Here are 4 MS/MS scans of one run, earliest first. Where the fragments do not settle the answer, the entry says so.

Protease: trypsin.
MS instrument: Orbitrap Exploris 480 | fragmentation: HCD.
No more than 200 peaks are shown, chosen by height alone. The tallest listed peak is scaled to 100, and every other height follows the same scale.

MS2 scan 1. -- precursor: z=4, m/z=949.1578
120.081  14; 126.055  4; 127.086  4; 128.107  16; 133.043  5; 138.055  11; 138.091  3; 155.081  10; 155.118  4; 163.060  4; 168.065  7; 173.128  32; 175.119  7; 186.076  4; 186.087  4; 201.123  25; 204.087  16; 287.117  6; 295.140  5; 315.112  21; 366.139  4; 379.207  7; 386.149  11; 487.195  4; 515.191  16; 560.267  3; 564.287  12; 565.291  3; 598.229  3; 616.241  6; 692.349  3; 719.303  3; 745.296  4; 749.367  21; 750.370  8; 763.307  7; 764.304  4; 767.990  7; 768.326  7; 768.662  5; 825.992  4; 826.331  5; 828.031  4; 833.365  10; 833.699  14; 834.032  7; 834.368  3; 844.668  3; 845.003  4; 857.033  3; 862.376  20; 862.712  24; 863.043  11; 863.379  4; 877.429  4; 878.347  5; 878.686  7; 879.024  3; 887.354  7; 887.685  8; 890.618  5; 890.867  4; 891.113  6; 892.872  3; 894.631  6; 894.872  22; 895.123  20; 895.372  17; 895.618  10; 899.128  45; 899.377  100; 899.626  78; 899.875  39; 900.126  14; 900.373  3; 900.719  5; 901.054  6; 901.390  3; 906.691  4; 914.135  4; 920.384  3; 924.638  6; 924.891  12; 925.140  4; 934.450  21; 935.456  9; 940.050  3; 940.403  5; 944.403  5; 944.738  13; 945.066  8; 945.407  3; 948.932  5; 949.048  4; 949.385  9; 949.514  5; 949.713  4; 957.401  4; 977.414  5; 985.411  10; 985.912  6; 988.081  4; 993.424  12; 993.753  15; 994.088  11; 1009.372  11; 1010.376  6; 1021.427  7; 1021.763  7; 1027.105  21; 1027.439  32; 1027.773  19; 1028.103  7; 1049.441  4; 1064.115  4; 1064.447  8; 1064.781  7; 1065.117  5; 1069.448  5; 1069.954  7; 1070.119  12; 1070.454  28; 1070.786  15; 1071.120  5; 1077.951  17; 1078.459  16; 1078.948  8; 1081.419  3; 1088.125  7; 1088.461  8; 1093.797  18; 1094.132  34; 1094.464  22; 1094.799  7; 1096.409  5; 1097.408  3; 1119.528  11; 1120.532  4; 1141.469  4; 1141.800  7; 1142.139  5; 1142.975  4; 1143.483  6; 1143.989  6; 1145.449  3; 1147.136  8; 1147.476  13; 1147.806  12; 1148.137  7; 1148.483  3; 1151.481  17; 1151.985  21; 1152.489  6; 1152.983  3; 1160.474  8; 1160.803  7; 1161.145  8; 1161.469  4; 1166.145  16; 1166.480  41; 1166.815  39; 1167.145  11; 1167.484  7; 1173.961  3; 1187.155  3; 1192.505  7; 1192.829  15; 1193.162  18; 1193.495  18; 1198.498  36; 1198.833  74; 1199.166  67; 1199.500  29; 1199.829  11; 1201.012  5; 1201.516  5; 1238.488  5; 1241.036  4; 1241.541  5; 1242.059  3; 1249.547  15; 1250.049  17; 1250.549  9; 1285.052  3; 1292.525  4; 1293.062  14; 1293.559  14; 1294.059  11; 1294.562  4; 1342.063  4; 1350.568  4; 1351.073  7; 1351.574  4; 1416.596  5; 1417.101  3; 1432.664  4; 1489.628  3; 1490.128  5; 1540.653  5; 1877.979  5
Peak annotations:
| m/z | ion |
|---|---|
| 120.081 | immonium F |
| 133.043 | immonium C(cam) |
| 173.128 | a2 |
| 175.119 | y1 |
| 201.123 | b2 |
| 315.112 | PGC(+57.02) internal |
| 379.207 | y3 |
| 386.149 | PGC(+57.02)A internal |
| 515.191 | PGC(+57.02)AE internal |
| 560.267 | y11++ |
| 564.287 | y5 |
| 565.291 | y5 isotope |
| 616.241 | PGC(+57.02)AET internal |
| 692.349 | y6 |
| 749.367 | y7 |
| 750.370 | y7 isotope |
| 877.429 | y8 |
| 892.872 | y17++ |
| 899.128 | y34++++ |
| 899.377 | y34++++ isotope |
| 899.626 | y34++++ 2nd isotope |
| 899.875 | y34++++ 3rd isotope |
| 934.450 | y9 |
| 935.456 | y9 isotope |
| 985.411 | y19++ |
| 985.912 | y19++ isotope |
| 1049.441 | y20++ |
| 1069.448 | y21-NH3++ |
| 1069.954 | y21-NH3++ isotope |
| 1077.951 | y21++ |
| 1078.459 | y21++ isotope |
| 1119.528 | y11 |
| 1120.532 | y11 isotope |
| 1142.975 | y22-NH3++ |
| 1143.483 | y22-NH3++ isotope |
| 1143.989 | y22-NH3++ 2nd isotope |
| 1151.481 | y22++ |
| 1151.985 | y22++ isotope |
| 1152.489 | y22++ 2nd isotope |
| 1152.983 | y22++ 3rd isotope |
| 1192.505 | y23-NH3++ |
| 1201.012 | y23++ |
| 1201.516 | y23++ isotope |
| 1241.036 | y24-NH3++ |
| 1241.541 | y24-NH3++ isotope |
| 1249.547 | y24++ |
| 1250.049 | y24++ isotope |
| 1250.549 | y24++ 2nd isotope |
| 1293.062 | y25++ |
| 1293.559 | y25++ isotope |
| 1294.059 | y25++ 2nd isotope |
| 1294.562 | y25++ 3rd isotope |
| 1342.063 | y26-NH3++ |
| 1350.568 | y26++ |
| 1351.073 | y26++ isotope |
| 1351.574 | y26++ 2nd isotope |
| 1432.664 | y14 |
| 1489.628 | y28++ |
| 1490.128 | y28++ isotope |
Candidate: VTPGC(+57.02)AETFMDSPVFGQGQGQEQGQGQGQGQGQGFR plus a potassium ion in place of a proton (+37.956 Da), site not determined - high

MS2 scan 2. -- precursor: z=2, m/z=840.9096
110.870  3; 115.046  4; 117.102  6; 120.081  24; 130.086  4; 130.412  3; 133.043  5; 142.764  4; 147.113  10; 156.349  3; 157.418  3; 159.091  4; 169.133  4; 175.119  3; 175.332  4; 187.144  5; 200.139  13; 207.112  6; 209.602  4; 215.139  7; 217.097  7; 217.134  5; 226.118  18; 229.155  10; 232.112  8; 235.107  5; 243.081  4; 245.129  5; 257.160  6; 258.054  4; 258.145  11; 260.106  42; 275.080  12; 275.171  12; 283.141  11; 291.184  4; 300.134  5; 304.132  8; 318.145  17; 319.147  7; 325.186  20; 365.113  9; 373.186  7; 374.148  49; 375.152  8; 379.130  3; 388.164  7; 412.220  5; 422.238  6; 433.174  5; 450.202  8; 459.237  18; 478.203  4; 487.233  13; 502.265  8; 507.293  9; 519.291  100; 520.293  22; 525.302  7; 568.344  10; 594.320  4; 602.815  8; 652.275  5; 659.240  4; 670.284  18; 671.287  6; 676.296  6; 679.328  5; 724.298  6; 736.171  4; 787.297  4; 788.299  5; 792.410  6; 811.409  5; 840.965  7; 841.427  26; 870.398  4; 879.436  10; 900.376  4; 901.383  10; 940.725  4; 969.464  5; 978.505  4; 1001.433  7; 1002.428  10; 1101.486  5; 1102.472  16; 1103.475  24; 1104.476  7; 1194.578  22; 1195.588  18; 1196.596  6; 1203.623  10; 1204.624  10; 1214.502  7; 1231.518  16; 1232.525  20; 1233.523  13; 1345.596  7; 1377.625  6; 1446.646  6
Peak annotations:
| m/z | ion |
|---|---|
| 120.081 | immonium F |
| 130.086 | y1-NH3 |
| 133.043 | immonium C(cam) |
| 147.113 | y1 |
| 232.112 | a2 |
| 257.160 | y2-H2O |
| 258.145 | y2-NH3 |
| 260.106 | b2 |
| 275.171 | y2 |
| 325.186 | NIP internal |
| 373.186 | PFQ internal |
| 374.148 | b3 |
| 375.152 | b3 isotope |
| 388.164 | C(+57.02)NI internal |
| 412.220 | PQVS internal |
| 422.238 | y3 |
| 459.237 | a4 |
| 487.233 | b4 |
| 502.265 | y4-NH3 |
| 519.291 | y4 |
| 520.293 | y4 isotope |
| 525.302 | PQVSI internal |
| 670.284 | y5 |
| 671.287 | y5 isotope |
| 676.296 | PQVSIC(+47.98) internal |
| 811.409 | b7 |
| 870.398 | y7 |
| 969.464 | y8 |
| 1194.578 | y10 |
| 1195.588 | y10 isotope |
| 1196.596 | y10 2nd isotope |
Candidate: VC(+57.02)NIPQVSIC(+47.98)PFQK - high
Error: +2.1 ppm

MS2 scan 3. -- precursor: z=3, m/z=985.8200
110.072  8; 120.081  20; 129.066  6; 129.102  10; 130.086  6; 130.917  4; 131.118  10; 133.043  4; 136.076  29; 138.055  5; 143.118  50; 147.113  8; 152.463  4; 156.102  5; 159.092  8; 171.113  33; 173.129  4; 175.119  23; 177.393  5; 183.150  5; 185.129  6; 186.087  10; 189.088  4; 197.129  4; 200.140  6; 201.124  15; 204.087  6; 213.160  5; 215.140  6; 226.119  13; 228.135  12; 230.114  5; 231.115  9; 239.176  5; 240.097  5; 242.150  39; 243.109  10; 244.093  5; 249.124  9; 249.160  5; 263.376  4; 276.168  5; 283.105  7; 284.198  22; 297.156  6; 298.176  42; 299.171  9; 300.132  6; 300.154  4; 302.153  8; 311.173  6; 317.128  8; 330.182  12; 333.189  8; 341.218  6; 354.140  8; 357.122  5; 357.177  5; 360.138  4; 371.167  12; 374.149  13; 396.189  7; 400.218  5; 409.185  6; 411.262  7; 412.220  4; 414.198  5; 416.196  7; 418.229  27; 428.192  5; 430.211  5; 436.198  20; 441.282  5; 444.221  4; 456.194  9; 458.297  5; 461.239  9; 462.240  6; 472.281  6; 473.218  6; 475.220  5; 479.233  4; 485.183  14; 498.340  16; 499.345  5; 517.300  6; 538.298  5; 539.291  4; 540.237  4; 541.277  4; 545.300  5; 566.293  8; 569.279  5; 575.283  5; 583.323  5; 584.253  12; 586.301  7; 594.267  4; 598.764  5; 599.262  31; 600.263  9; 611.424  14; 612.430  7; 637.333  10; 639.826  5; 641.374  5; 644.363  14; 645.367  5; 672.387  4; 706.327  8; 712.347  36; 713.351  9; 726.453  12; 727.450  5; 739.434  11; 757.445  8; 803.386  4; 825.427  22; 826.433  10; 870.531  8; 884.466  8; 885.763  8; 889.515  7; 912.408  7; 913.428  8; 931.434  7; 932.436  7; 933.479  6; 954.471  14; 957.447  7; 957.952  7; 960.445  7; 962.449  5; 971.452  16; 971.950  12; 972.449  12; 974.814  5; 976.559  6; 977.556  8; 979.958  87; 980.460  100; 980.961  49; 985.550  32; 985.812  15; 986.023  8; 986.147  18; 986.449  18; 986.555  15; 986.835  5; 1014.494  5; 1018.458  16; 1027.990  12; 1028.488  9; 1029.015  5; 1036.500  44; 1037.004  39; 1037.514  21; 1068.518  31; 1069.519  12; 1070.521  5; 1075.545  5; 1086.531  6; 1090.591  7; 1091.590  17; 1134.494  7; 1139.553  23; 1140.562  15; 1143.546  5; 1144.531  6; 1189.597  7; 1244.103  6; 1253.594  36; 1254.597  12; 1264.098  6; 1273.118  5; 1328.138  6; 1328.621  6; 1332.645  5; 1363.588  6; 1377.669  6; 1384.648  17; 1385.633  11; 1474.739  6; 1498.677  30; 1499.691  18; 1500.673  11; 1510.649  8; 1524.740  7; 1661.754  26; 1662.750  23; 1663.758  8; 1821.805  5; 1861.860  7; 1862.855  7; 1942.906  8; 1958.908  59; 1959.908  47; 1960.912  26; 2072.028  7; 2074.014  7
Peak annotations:
| m/z | ion |
|---|---|
| 133.043 | immonium C(cam) |
| 136.076 | immonium Y |
| 143.118 | a2 |
| 171.113 | b2 |
| 175.119 | y1 |
| 186.087 | QG internal |
| 213.160 | VL internal |
| 231.115 | MV internal |
| 242.150 | IQ internal |
| 243.109 | GNA internal |
| 244.093 | NE internal |
| 276.168 | y2 |
| 284.198 | b3 |
| 298.176 | PK(+72.02) internal |
| 299.171 | IQG internal |
| 300.132 | y4++ |
| 302.153 | AMV internal |
| 317.128 | NAM internal |
| 357.177 | NEI internal |
| 371.167 | QGNA internal |
| 374.149 | GNAM internal |
| 411.262 | LPK(+72.02) internal |
| 416.196 | NAMV internal |
| 436.198 | y3 |
| 461.239 | PK(+72.02)Y internal |
| 566.293 | b6-NH3 |
| 575.283 | PK(+72.02)YN internal |
| 583.323 | b6 |
| 599.262 | y4 |
| 600.263 | y4 isotope |
| 637.333 | b7-NH3 |
| 706.327 | PK(+72.02)YNM internal |
| 712.347 | y5 |
| 713.351 | y5 isotope |
| 825.427 | y6 |
| 826.433 | y6 isotope |
| 884.466 | b9 |
| 931.434 | y14++ |
| 954.471 | y7 |
| 971.452 | y15-NH3++ |
| 971.950 | y15-NH3++ isotope |
| 972.449 | y15-NH3++ 2nd isotope |
| 979.958 | y15++ |
| 980.460 | y15++ isotope |
| 980.961 | y15++ 2nd isotope |
| 1027.990 | y16-NH3++ |
| 1028.488 | y16-NH3++ isotope |
| 1036.500 | y16++ |
| 1037.004 | y16++ isotope |
| 1037.514 | y16++ 2nd isotope |
| 1068.518 | y8 |
| 1069.519 | y8 isotope |
| 1070.521 | y8 2nd isotope |
| 1139.553 | y9 |
| 1140.562 | y9 isotope |
| 1244.103 | y20++ |
| 1253.594 | y10 |
| 1254.597 | y10 isotope |
| 1264.098 | y21-NH3++ |
| 1384.648 | y11 |
| 1498.677 | y12 |
| 1499.691 | y12 isotope |
| 1661.754 | y13 |
| 1662.750 | y13 isotope |
| 1663.758 | y13 2nd isotope |
| 1861.860 | y14 |
| 1862.855 | y14 isotope |
| 1958.908 | y15 |
| 1959.908 | y15 isotope |
| 1960.912 | y15 2nd isotope |
Candidate: GIIQGNAMVLPK(+72.02)YNMNANEILYC(+57.02)TR - moderate

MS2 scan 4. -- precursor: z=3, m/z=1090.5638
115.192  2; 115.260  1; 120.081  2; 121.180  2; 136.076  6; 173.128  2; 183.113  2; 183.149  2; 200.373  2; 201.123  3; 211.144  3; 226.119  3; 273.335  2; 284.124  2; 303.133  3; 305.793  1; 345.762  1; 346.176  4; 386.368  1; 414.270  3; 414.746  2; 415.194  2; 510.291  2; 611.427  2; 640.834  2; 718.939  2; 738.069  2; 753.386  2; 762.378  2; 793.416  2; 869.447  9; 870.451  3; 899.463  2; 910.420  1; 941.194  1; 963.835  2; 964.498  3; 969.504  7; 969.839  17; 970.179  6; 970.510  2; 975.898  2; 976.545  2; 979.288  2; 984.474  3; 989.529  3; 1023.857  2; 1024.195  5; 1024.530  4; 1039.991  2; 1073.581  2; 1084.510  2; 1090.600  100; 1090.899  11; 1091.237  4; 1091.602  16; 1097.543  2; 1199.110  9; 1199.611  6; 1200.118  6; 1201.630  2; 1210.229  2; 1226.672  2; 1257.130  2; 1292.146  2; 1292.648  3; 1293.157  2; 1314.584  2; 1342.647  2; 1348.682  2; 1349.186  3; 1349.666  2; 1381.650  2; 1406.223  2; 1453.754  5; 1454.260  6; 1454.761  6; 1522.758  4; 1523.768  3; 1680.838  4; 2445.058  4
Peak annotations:
| m/z | ion |
|---|---|
| 136.076 | immonium Y |
| 173.128 | a2 |
| 183.113 | b2-H2O |
| 201.123 | b2 |
| 284.124 | ADP internal |
| 346.176 | b3-H2O |
| 510.291 | PIIAD internal |
| 869.447 | y8 |
| 870.451 | y8 isotope |
| 969.504 | y26+++ |
| 969.839 | y26+++ isotope |
| 970.179 | y26+++ 2nd isotope |
| 970.510 | y26+++ 3rd isotope |
| 984.474 | y9 |
| 1023.857 | y27+++ |
| 1024.195 | y27+++ isotope |
| 1024.530 | y27+++ 2nd isotope |
| 1199.110 | y21++ |
| 1199.611 | y21++ isotope |
| 1200.118 | y21++ 2nd isotope |
| 1292.146 | y23++ |
| 1292.648 | y23++ isotope |
| 1293.157 | y23++ 2nd isotope |
| 1342.647 | y12 |
| 1348.682 | y24++ |
| 1349.186 | y24++ isotope |
| 1453.754 | y26++ |
| 1454.260 | y26++ isotope |
| 1454.761 | y26++ 2nd isotope |
| 1680.838 | y15 |
Candidate: VTYPIIADPNKEIIPQLNMIDPIENGPSR with a sodium ion in place of a proton (+21.982 Da); the site is not settled - low